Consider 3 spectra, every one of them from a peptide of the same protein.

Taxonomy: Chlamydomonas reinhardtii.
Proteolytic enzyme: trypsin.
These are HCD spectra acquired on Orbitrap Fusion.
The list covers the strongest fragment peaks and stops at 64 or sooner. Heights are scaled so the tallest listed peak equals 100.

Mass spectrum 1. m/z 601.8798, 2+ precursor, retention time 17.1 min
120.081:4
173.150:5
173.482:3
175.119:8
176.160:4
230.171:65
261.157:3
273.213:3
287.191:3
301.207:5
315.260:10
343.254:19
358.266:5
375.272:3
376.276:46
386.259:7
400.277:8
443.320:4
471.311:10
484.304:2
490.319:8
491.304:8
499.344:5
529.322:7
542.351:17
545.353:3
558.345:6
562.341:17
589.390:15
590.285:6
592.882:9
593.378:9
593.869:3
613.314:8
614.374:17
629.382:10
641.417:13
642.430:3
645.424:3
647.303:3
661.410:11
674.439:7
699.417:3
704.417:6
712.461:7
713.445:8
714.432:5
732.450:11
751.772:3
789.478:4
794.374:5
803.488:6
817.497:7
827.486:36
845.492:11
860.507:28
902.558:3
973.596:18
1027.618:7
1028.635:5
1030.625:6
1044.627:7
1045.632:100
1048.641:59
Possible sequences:
#1 (+229.16)-LGAAVADK(+229.16) (99%)
Fragment assignments:
120.081:4 = unknown
173.150:5 = unknown
173.482:3 = unknown
175.119:8 = unknown
176.160:4 = unknown
230.171:65 = cleaved tag
261.157:3 = unknown
273.213:3 = unknown
287.191:3 = unknown
301.207:5 = unknown
315.260:10 = a1
343.254:19 = b1
358.266:5 = y1-H2O
375.272:3 = unknown
376.276:46 = y1
386.259:7 = unknown
400.277:8 = b2
443.320:4 = a3
471.311:10 = b3
484.304:2 = unknown
490.319:8 = unknown
491.304:8 = y2
499.344:5 = unknown
529.322:7 = unknown
542.351:17 = b4
545.353:3 = unknown
558.345:6 = unknown
562.341:17 = y3
589.390:15 = unknown
590.285:6 = unknown
592.882:9 = p-H2O 2+
593.378:9 = unknown
593.869:3 = unknown
613.314:8 = unknown
614.374:17 = unknown
629.382:10 = unknown
641.417:13 = b5
642.430:3 = unknown
645.424:3 = unknown
647.303:3 = unknown
661.410:11 = y4
674.439:7 = unknown
699.417:3 = unknown
704.417:6 = unknown
712.461:7 = b6
713.445:8 = unknown
714.432:5 = y5-H2O
732.450:11 = y5
751.772:3 = unknown
789.478:4 = unknown
794.374:5 = unknown
803.488:6 = y6
817.497:7 = unknown
827.486:36 = b7
845.492:11 = unknown
860.507:28 = y7
902.558:3 = unknown
973.596:18 = unknown
1027.618:7 = unknown
1028.635:5 = unknown
1030.625:6 = unknown
1044.627:7 = unknown
1045.632:100 = unknown
1048.641:59 = unknown

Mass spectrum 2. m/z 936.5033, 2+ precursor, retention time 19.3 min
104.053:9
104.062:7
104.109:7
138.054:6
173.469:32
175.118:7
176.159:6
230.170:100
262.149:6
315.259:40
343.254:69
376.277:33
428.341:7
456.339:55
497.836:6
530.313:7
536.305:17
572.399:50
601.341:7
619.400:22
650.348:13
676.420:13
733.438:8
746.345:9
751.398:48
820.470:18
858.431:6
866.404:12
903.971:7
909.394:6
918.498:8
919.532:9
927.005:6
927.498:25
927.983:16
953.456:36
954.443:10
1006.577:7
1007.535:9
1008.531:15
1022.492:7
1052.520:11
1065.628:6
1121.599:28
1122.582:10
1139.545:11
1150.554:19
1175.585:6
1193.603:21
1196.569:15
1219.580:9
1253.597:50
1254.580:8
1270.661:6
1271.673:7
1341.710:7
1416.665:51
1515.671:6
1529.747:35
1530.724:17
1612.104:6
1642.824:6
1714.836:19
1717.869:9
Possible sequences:
#1 (+229.16)-IIYGGSVSDTNC(+57.02)K(+229.16) (99%)
Fragment assignments:
104.053:9 = unknown
104.062:7 = unknown
104.109:7 = unknown
138.054:6 = unknown
173.469:32 = unknown
175.118:7 = unknown
176.159:6 = unknown
230.170:100 = cleaved tag
262.149:6 = unknown
315.259:40 = a1
343.254:69 = b1
376.277:33 = y1
428.341:7 = a2
456.339:55 = b2
497.836:6 = unknown
530.313:7 = unknown
536.305:17 = y2
572.399:50 = unknown
601.341:7 = unknown
619.400:22 = b3
650.348:13 = y3
676.420:13 = b4
733.438:8 = b5
746.345:9 = unknown
751.398:48 = y4
820.470:18 = b6
858.431:6 = unknown
866.404:12 = unknown
903.971:7 = unknown
909.394:6 = unknown
918.498:8 = unknown
919.532:9 = b7
927.005:6 = unknown
927.498:25 = p-H2O 2+
927.983:16 = p-NH3 2+
953.456:36 = y6
954.443:10 = unknown
1006.577:7 = b8
1007.535:9 = unknown
1008.531:15 = unknown
1022.492:7 = unknown
1052.520:11 = y7
1065.628:6 = unknown
1121.599:28 = b9
1122.582:10 = unknown
1139.545:11 = y8
1150.554:19 = unknown
1175.585:6 = unknown
1193.603:21 = unknown
1196.569:15 = y9
1219.580:9 = unknown
1253.597:50 = y10
1254.580:8 = unknown
1270.661:6 = unknown
1271.673:7 = unknown
1341.710:7 = unknown
1416.665:51 = y11
1515.671:6 = unknown
1529.747:35 = y12
1530.724:17 = unknown
1612.104:6 = unknown
1642.824:6 = unknown
1714.836:19 = unknown
1717.869:9 = unknown

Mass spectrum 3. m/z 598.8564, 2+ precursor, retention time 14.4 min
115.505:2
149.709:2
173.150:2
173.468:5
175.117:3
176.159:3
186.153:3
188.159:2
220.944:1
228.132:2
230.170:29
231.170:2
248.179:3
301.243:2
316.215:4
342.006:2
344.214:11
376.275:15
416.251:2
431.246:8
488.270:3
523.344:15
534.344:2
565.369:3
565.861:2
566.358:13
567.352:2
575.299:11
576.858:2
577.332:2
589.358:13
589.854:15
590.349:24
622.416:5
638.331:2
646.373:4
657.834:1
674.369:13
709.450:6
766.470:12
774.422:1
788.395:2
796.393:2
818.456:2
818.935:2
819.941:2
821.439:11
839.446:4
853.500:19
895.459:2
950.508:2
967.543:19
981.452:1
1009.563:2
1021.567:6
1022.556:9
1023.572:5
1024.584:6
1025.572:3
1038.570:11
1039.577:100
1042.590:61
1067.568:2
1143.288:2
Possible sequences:
#1 (+229.16)-NSGSVFK(+229.16) (99%)
Fragment assignments:
115.505:2 = unknown
149.709:2 = unknown
173.150:2 = unknown
173.468:5 = unknown
175.117:3 = unknown
176.159:3 = unknown
186.153:3 = unknown
188.159:2 = unknown
220.944:1 = unknown
228.132:2 = unknown
230.170:29 = cleaved tag
231.170:2 = unknown
248.179:3 = unknown
301.243:2 = unknown
316.215:4 = a1
342.006:2 = unknown
344.214:11 = b1
376.275:15 = y1
416.251:2 = unknown
431.246:8 = b2
488.270:3 = b3
523.344:15 = y2
534.344:2 = unknown
565.369:3 = unknown
565.861:2 = unknown
566.358:13 = unknown
567.352:2 = unknown
575.299:11 = b4
576.858:2 = unknown
577.332:2 = unknown
589.358:13 = unknown
589.854:15 = p-H2O 2+
590.349:24 = p-NH3 2+
622.416:5 = y3
638.331:2 = unknown
646.373:4 = a5
657.834:1 = unknown
674.369:13 = b5
709.450:6 = y4
766.470:12 = y5
774.422:1 = unknown
788.395:2 = unknown
796.393:2 = unknown
818.456:2 = unknown
818.935:2 = unknown
819.941:2 = unknown
821.439:11 = b6
839.446:4 = unknown
853.500:19 = y6
895.459:2 = unknown
950.508:2 = unknown
967.543:19 = unknown
981.452:1 = unknown
1009.563:2 = unknown
1021.567:6 = unknown
1022.556:9 = unknown
1023.572:5 = unknown
1024.584:6 = unknown
1025.572:3 = unknown
1038.570:11 = unknown
1039.577:100 = unknown
1042.590:61 = unknown
1067.568:2 = unknown
1143.288:2 = unknown

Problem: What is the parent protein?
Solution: Chloroplast triosephosphate isomerase (TIM, Q5S7Y5).

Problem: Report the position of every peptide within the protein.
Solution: NSGSVFK (163-169), LGAAVADK (224-231), IIYGGSVSDTNCK (234-246).

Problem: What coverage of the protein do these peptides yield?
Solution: 28 of 282 residues (10%).